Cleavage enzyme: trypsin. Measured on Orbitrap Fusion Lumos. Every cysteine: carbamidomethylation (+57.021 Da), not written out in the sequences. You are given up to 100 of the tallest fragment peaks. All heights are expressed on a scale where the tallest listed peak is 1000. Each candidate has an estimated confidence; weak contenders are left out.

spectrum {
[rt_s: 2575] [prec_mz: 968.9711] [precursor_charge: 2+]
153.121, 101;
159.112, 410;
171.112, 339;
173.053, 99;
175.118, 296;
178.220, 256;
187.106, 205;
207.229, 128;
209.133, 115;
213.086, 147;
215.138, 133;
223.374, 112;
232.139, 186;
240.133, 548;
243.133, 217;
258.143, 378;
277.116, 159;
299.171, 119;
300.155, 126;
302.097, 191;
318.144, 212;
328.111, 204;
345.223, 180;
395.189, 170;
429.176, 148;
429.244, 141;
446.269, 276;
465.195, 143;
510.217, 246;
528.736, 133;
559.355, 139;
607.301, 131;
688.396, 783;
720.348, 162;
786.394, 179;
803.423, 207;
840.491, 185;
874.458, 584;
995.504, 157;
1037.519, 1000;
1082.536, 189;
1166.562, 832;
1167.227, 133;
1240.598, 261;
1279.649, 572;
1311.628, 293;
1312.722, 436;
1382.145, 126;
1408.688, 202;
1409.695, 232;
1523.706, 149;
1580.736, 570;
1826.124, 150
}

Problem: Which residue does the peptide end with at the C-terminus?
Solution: Arginine, R.

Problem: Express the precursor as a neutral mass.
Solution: The value is 1935.928 Da, the product of (m/z − 1.00728) and 2.

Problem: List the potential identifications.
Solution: GISVGDELEYADEITLGR - very high

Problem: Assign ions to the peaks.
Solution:
1037.519	y9
1166.562	y10
688.396	y6
874.458	y8
1279.649	y11
1580.736	y14
240.133	b3-H2O
159.112	internal SV-CO
258.143	b3
171.112	b2
175.118	y1
446.269	y4
1409.695	y12 13C
243.133	internal EL
803.423	y7
187.106	internal SV
1408.688	y12
302.097	internal GDE
232.139	y2
345.223	y3
786.394	y7-NH3
1523.706	y13
429.244	y4-NH3
559.355	y5
215.138	internal IT